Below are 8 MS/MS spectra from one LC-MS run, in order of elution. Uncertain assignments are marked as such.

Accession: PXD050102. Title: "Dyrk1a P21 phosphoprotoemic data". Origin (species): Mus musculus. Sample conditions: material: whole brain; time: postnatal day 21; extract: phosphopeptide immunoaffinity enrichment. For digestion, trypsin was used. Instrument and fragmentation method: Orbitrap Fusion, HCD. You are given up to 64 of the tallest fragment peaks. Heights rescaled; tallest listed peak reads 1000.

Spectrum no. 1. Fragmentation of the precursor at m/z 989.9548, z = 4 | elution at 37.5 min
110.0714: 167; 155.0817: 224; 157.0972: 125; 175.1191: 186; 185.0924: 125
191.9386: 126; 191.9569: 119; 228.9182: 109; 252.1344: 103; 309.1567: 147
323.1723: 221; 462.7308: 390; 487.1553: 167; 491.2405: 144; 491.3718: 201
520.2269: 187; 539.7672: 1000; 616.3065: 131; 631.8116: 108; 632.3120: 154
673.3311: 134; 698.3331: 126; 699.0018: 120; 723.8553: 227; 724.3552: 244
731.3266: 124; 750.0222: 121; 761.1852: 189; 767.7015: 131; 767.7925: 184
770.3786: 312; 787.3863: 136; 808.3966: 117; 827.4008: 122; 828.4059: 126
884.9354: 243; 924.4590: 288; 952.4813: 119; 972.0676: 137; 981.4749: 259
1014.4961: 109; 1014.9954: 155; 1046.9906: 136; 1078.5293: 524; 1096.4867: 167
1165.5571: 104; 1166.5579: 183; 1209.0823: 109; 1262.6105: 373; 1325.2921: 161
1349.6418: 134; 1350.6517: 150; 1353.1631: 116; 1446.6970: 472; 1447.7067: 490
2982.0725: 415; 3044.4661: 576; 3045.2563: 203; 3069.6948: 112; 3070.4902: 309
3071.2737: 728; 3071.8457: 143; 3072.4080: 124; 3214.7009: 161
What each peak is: y1+ (175.1191), y6+ (616.3065), y7+ (673.3311), y8+ (770.3786), y9+ (827.4008), y10+ (924.4590), y10++ (462.7308), y11+ (981.4749), y11++ (491.2405), y12+ (1078.5293), y12++ (539.7672), y13+ (1165.5571), y14+ (1262.6105), y14++ (631.8116), y15+ (1349.6418), y16+ (1446.6970), y16++ (723.8553), y20++ (884.9354), PGP internal (252.1344), PGPG internal (309.1567), PGPA internal (323.1723), PGGHGN internal (520.2269), imm. H (110.0714), y14++ M+1 (632.3120), y16++ M+1 (724.3552), y9+ M+1 (828.4059), y15+ M+1 (1350.6517), y16+ M+1 (1447.7067)
Plausible peptides: {"[TMTpro]-RDSDM[Oxidation]AS[Phospho]HIQQPGGHGNPGPAPSPSPGPGPGPGASER": "favoured", "[TMTpro]-RDS[Phospho]DM[Oxidation]ASHIQQPGGHGNPGPAPSPSPGPGPGPGASER": "outside chance"}
Organism: Mus musculus

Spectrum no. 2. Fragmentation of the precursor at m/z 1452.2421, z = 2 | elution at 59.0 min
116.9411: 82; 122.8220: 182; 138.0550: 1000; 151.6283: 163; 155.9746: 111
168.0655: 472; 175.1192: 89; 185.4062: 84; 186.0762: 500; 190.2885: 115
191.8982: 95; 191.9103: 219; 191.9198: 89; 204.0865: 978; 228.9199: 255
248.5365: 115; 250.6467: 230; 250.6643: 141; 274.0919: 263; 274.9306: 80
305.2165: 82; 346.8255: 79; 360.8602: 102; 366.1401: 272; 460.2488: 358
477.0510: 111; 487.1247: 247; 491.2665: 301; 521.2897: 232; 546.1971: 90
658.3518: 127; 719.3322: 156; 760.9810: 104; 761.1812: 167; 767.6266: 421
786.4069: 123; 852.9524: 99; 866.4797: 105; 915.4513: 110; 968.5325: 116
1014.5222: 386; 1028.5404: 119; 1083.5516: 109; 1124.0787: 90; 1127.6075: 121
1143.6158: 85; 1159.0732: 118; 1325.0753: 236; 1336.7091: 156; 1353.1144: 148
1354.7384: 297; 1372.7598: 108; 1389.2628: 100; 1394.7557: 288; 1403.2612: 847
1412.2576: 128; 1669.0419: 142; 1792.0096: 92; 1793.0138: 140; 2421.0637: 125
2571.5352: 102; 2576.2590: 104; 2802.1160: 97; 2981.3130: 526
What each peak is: y1+ (175.1192), y4+ (460.2488), y7+ (719.3322), y10+ (1014.5222), b2+ (521.2897), b3+ (658.3518), b5+ (786.4069), b6+ (915.4513), b7+ (1028.5404), b8+ (1127.6075), y11-H3PO4+ (1083.5516), precursor-H3PO4++ (1403.2612), cleaved tag (305.2165)
Plausible peptides: {"[TMTpro]-TDHGAEIVYK[TMTpro]S[Phospho]PVVSGDTSPR": "secure"}
Calculated mass: 2902.4723 Da | Organism: Mus musculus | Residues the ladder does not order: T1-D2, G4-A5, Y9-S11, P12-V14, S15-D17, T18-P20

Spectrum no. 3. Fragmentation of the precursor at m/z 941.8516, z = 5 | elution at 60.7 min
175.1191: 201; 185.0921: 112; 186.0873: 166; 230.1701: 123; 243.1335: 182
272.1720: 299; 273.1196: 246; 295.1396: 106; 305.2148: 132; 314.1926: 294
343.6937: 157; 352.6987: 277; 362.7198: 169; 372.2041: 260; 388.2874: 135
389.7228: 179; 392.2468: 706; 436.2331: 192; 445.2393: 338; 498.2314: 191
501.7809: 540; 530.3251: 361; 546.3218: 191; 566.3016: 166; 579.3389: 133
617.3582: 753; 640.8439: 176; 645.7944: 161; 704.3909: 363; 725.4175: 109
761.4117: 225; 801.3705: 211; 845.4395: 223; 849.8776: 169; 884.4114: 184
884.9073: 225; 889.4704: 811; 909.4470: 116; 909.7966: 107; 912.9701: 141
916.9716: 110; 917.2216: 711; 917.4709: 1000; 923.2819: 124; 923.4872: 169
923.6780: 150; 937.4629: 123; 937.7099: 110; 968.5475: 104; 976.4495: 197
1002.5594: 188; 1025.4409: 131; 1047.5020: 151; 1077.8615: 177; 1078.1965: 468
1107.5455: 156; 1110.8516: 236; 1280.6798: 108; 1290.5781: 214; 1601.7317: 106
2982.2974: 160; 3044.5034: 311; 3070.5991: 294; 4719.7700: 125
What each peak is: y1+ (175.1191), y2+ (272.1720), y5+ (579.3389), y7+ (845.4395), y9+ (1047.5020), y12+ (1290.5781), y12++ (645.7944), y15+ (1601.7317), y15++ (801.3705), y19++ (1025.4409), b1+ (392.2468), b3+ (546.3218), b4+ (617.3582), b5+ (704.3909), b6+ (761.4117), b7+ (889.4704), b8+ (1002.5594), y17-H3PO4++ (884.4114), y19-H3PO4++ (976.4495), SGQ internal (273.1196), PGASGQ internal (498.2314), EYK[TMTpro] internal (725.4175), cleaved tag (305.2148), y17-H3PO4++ M+1 (884.9073)
Plausible peptides: {"[TMTpro]-SPGASGQLEASSPSQGSVEYK[TMTpro]PSPS[Phospho]PVDAGDSDHEGHIPR": "probable", "[TMTpro]-SPGASGQLEASSPSQGSVEYK[TMTpro]PS[Phospho]PSPVDAGDSDHEGHIPR": "outside chance"}
Calculated mass: 4704.2226 Da | Organism: Mus musculus | Residues the ladder does not order: P2-G3, E9-K21, P22-S25, P26-D28, A29-D31, S32-D33, H34-E35, G36-I38

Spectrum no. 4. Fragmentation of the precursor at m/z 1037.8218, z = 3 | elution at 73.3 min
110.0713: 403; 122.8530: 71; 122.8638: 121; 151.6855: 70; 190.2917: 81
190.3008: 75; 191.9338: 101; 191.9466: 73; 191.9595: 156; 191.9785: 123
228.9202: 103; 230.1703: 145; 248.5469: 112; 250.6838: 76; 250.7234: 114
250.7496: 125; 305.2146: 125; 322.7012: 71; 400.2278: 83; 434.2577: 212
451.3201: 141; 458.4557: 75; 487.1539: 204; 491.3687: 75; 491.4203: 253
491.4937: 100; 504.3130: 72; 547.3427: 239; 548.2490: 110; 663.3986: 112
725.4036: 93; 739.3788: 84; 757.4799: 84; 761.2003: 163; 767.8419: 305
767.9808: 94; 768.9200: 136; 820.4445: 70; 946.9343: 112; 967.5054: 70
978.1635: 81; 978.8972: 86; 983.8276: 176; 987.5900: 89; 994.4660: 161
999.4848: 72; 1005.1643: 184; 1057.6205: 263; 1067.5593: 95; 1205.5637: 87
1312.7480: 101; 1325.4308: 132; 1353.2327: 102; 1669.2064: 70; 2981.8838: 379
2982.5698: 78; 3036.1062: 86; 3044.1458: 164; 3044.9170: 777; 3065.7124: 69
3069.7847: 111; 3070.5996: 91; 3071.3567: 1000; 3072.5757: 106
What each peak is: y4+ (548.2490), b1+ (434.2577), b2+ (547.3427), b4+ (757.4799), b7+ (1057.6205), b10+ (1312.7480), b11++ (725.4036), b12++ (768.9200), precursor-H3PO4+++ (1005.1643), imm. H (110.0713), cleaved tag (305.2146)
Plausible peptides: {"[TMTpro]-ELPLTQAPSAHSSITSGSC[Carbamidomethyl]PGT[Phospho]PEM[Oxidation]R": "outside chance", "[TMTpro]-ELPLTQAPSAHSSITS[Phospho]GSC[Carbamidomethyl]PGTPEM[Oxidation]R": "outside chance", "[TMTpro]-ELPLTQAPSAHSSITSGS[Phospho]C[Carbamidomethyl]PGTPEM[Oxidation]R": "outside chance", "[TMTpro]-ELPLTQAPSAHSSIT[Phospho]SGSC[Carbamidomethyl]PGTPEM[Oxidation]R": "outside chance"}

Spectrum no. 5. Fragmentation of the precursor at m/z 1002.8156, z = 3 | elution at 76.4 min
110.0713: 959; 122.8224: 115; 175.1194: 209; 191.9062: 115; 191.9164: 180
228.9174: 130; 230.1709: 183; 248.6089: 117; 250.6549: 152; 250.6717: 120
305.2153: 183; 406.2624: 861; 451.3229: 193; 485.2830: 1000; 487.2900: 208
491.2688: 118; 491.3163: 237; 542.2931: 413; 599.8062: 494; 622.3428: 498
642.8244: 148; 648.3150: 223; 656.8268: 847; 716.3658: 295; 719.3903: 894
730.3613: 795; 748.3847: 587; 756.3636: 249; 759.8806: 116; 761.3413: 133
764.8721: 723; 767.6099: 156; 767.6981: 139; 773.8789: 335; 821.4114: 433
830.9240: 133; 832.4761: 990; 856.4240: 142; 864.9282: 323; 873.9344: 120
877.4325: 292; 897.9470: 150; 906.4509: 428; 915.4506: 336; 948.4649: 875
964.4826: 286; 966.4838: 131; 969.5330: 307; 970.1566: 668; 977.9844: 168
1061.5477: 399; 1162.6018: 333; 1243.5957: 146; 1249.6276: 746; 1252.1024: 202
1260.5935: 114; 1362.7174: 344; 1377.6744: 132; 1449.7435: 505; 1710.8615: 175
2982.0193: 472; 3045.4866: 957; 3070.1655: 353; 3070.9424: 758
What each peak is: y1+ (175.1194), y4+ (485.2830), y5+ (622.3428), b1+ (406.2624), b4+ (719.3903), b5+ (832.4761), b6+ (969.5330), b7++ (542.2931), b8++ (599.8062), b9++ (656.8268), b10++ (730.3613), b11++ (773.8789), b13++ (873.9344), y7-H3PO4+ (748.3847), y8-H3PO4+ (877.4325), y9-H3PO4+ (948.4649), y10-H3PO4+ (1061.5477), y11-H3PO4+ (1162.6018), y12-H3PO4+ (1249.6276), y13-H3PO4+ (1362.7174), y14-H3PO4+ (1449.7435), y16-H3PO4+ (1710.8615), y23-H3PO4++ (1252.1024), b9-NH3++ (648.3150), b11-H2O++ (764.8721), b12-H2O++ (821.4114), b13-H2O++ (864.9282), b14-H2O++ (915.4506), precursor-H3PO4+++ (970.1566), imm. H (110.0713), cleaved tag (305.2153)
Plausible peptides: {"[TMTpro]-TPSELHNDNFSLSTIAEGS[Phospho]HPNVR": "secure"}
Calculated mass: 3005.4205 Da | Organism: Mus musculus | Residues the ladder does not order: P2-E4, L12-S13, T14-S19, P21-V23

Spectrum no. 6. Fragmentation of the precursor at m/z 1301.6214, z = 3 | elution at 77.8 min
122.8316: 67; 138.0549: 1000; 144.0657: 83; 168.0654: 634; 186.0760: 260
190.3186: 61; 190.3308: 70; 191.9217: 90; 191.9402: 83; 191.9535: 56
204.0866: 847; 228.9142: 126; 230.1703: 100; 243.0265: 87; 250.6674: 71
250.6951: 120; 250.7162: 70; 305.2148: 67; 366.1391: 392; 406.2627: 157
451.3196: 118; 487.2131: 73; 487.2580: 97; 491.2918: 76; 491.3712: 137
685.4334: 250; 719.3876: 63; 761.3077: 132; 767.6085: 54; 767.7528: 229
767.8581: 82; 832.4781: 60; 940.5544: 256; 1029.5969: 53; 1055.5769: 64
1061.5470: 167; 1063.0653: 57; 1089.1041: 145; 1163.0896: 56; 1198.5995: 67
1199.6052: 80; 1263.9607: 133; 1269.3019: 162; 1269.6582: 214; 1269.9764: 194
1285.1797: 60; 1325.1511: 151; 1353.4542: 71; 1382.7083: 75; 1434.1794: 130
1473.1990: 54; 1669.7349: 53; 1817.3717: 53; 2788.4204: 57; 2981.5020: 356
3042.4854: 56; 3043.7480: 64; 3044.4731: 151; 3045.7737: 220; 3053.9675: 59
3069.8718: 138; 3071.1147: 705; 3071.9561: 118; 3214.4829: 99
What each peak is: y1+ (451.3196), y3+ (685.4334), y6+ (940.5544), y7+ (1055.5769), b1+ (406.2627), b4+ (719.3876), b5+ (832.4781), b8+ (1198.5995), cleaved tag (305.2148), b8+ M+1 (1199.6052)
Plausible peptides: {"[TMTpro]-TPSELHNDNFS[Phospho]LSTIAEGSHPNDDPSAPHK[TMTpro]": "outside chance", "[TMTpro]-TPSELHNDNFSLS[Phospho]TIAEGSHPNDDPSAPHK[TMTpro]": "outside chance", "[TMTpro]-TPSELHNDNFSLSTIAEGS[Phospho]HPNDDPSAPHK[TMTpro]": "outside chance", "[TMTpro]-TPSELHNDNFSLST[Phospho]IAEGSHPNDDPSAPHK[TMTpro]": "outside chance"}
Organism: Mus musculus

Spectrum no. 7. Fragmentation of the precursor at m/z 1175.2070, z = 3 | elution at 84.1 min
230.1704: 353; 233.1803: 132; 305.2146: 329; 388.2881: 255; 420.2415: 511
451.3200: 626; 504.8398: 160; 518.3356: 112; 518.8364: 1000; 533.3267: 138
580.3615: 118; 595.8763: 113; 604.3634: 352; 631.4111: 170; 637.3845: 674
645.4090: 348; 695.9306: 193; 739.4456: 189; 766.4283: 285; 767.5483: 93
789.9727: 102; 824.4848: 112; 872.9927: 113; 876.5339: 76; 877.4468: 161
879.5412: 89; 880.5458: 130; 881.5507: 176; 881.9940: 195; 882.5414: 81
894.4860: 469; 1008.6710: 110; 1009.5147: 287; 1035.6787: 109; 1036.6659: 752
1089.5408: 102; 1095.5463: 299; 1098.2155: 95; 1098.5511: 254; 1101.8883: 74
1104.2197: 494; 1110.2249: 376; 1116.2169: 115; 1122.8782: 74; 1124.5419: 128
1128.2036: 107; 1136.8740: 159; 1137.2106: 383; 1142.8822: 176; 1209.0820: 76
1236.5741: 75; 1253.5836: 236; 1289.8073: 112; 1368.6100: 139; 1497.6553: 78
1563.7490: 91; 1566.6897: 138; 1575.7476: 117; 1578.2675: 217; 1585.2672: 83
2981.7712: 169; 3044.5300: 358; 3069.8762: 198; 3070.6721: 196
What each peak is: y1+ (451.3200), y2+ (580.3615), y3+ (637.3845), y4+ (766.4283), y5+ (894.4860), y6+ (1009.5147), y7+ (1124.5419), y8+ (1253.5836), y9+ (1368.6100), y10+ (1497.6553), b4+ (1035.6787), b17-H3PO4++ (1209.0820), cleaved tag (305.2146)
Plausible peptides: {"[TMTpro]-NLAK[TMTpro]PGVTS[Phospho]TSDS[Phospho]EDEDDQEGEK[TMTpro]": "outside chance", "[TMTpro]-NLAK[TMTpro]PGVT[Phospho]STSDS[Phospho]EDEDDQEGEK[TMTpro]": "outside chance", "[TMTpro]-NLAK[TMTpro]PGVTSTS[Phospho]DS[Phospho]EDEDDQEGEK[TMTpro]": "outside chance", "[TMTpro]-NLAK[TMTpro]PGVTST[Phospho]SDS[Phospho]EDEDDQEGEK[TMTpro]": "outside chance"}

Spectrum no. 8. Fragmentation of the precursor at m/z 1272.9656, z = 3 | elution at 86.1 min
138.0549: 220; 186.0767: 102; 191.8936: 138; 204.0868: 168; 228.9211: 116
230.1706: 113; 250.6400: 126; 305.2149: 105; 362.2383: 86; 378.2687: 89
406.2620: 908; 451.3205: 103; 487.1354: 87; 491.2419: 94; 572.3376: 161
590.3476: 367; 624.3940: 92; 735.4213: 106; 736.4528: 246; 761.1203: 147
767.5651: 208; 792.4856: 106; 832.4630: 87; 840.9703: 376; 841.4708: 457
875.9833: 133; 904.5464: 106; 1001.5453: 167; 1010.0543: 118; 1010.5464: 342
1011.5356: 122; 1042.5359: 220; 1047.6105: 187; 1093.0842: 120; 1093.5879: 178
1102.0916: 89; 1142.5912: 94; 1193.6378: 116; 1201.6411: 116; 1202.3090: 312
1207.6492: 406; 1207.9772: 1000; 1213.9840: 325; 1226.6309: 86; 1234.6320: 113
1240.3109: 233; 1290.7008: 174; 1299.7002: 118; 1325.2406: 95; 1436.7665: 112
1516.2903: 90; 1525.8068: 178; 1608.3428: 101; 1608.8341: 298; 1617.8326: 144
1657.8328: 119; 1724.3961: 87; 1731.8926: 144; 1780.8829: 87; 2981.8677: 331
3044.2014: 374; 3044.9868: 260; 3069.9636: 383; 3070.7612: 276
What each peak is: y5+ (624.3940), y7+ (792.4856), y10+ (1047.6105), y14++ (735.4213), y16++ (840.9703), b1+ (406.2620), b3+ (590.3476), b7+ (1042.5359), b9+ (1226.6309), b11+ (1436.7665), y16-NH3++ (832.4630), y20-H3PO4++ (1010.0543), b3-H2O+ (572.3376), a1+ (378.2687), precursor-H3PO4+++ (1240.3109), cleaved tag (305.2149), y16++ M+1 (841.4708)
Plausible peptides: {"[TMTpro]-TPSPPEEPSPLPS[Phospho]PTAS[Phospho]PNHTLAPASPAPVRPR": "favoured", "[TMTpro]-TPSPPEEPSPLPS[Phospho]PT[Phospho]ASPNHTLAPASPAPVRPR": "outside chance"}